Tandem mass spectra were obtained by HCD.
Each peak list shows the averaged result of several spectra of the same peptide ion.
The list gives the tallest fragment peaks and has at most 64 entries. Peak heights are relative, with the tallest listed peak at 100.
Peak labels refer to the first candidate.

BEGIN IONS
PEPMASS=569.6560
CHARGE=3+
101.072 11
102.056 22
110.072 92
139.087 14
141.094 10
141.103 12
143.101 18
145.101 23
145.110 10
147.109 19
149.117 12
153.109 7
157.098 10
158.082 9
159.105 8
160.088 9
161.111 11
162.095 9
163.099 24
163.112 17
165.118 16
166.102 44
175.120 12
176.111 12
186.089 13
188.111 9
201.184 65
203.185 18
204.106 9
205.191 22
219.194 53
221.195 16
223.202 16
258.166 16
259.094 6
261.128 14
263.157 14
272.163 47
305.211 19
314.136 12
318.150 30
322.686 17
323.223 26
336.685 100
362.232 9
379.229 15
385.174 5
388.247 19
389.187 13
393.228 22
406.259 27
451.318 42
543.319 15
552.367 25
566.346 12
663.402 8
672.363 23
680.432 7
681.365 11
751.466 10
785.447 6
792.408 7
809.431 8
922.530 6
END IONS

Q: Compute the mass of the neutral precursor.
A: With 1.00728 as the proton mass, (m/z − 1.00728) × 3 = 1705.946 Da.

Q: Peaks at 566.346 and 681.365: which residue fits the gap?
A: Gap 115.019: aspartate (D), residue mass 115.027.

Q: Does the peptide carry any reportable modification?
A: Yes, it carries an iTRAQ 8-plex tag on the N-terminus and an iTRAQ 8-plex tag on K9.

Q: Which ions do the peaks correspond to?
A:
  451.318 y1
  566.346 y2
  681.365 y3
  809.431 y4
  406.259 b1
  543.319 b2
  272.163 b2 2+
  672.363 b3
  336.685 b3 2+
  785.447 b4
  393.228 b4 2+
  792.408 y4-NH3
  263.157 b2-H2O 2+
  101.072 imm(Q)
  102.056 imm(E)
  110.072 imm(H)
  305.211 whole tag

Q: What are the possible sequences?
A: [+304.2054]-THEILQDDK[+304.2054], very high